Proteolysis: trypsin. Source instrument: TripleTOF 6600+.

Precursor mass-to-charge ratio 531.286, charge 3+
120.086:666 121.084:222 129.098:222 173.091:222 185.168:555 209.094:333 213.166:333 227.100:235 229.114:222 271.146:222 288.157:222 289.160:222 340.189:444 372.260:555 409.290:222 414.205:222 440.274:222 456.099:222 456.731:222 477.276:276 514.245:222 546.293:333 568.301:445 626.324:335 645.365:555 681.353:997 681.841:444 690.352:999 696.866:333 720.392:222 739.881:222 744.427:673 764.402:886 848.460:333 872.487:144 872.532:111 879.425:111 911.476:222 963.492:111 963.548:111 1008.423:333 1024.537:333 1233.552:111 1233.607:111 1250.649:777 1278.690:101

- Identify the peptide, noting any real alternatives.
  {"LVEPELFGGYDPKK": 0.98}

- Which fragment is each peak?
  185.17 (a2), 340.19 (PEL internal), 372.26 (y3), 568.30 (b5), 681.35 (y12-H2O 2+), 681.84 (y12-NH3 2+), 690.35 (y12 2+), 739.88 (y13 2+), 764.40 (y7), 911.48 (y8), 1024.54 (y9), 1233.61 (y11-NH3), 1250.65 (y11)

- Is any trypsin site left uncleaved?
  Yes, 1: after K13.

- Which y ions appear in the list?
  y3, y7, y8, y9, y11, y12 and y13.